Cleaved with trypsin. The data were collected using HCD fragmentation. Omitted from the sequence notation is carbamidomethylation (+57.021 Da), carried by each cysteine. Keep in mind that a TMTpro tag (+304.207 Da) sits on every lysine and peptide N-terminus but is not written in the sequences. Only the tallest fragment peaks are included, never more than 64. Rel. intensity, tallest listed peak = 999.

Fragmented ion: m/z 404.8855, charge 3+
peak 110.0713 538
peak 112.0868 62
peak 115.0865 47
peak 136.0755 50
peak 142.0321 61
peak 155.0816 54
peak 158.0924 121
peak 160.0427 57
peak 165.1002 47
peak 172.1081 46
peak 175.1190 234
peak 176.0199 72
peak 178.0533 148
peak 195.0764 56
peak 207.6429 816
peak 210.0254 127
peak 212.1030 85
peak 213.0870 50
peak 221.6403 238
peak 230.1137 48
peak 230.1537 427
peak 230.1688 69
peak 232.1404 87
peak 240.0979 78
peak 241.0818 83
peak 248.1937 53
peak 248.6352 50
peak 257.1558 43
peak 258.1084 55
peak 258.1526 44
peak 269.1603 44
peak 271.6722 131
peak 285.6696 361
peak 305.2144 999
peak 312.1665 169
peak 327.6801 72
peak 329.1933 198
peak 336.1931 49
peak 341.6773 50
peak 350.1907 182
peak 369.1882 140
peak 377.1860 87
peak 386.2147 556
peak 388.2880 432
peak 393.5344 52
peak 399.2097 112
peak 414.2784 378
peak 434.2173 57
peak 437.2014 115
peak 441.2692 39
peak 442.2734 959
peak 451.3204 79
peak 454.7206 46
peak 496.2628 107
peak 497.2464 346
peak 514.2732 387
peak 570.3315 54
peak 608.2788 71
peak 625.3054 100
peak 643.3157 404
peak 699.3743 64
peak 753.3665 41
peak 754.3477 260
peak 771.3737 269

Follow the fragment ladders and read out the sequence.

With m/z 404.8855 and charge 3+, the precursor has a neutral mass of 1211.635 Da.

y ions in order from the C-terminus, measured from water plus a proton (19.018):
y1 175.1190: +156.1012 = R
y2 232.1404: +57.0214 = G
y3 329.1933: +97.0529 = P
y4 386.2147: +57.0214 = G
y5 514.2732: +128.0585 = Q
y6 643.3157: +129.0425 = E
y7 771.3737: +128.0580 = Q
Final y -> MH+: 441.27 = H with the terminal +304.21

Here is the b series, read from the N-terminus and starting from a proton (1.007):
b1 442.2734: +441.2661 = H with the terminal +304.21
b2 570.3315: +128.0581 = Q
b3 699.3743: +129.0428 = E

The peptide assignment is HQEQGPGR, for which the calculated mass is 1211.633 Da.

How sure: secure
Peak identities: 305.2144 = whole tag; 442.2734 = b1; 386.2147 = y4; 110.0713 = H immonium; 643.3157 = y6; 514.2732 = y5; 414.2784 = a1; 285.6696 = b2++; 497.2464 = y5-NH3; 771.3737 = y7; 754.3477 = y7-NH3; 221.6403 = b1++; 175.1190 = y1; 329.1933 = y3; 350.1907 = b3++; 312.1665 = y3-NH3; 369.1882 = y4-NH3; 158.0924 = y1-NH3; 399.2097 = prec-NH3+++; 625.3054 = y6-H2O; 232.1404 = y2; 377.1860 = y7-H2O++; 212.1030 = int. GPG; 240.0979 = int. QE-H2O; 699.3743 = b3; 112.0868 = R-NH3 immonium; 434.2173 = b5-NH3++; 258.1084 = int. QE; 155.0816 = int. GP; 570.3315 = b2; 341.6773 = b3-NH3++; 230.1137 = int. QE-CO; 165.1002 = y3++; 753.3665 = y7-H2O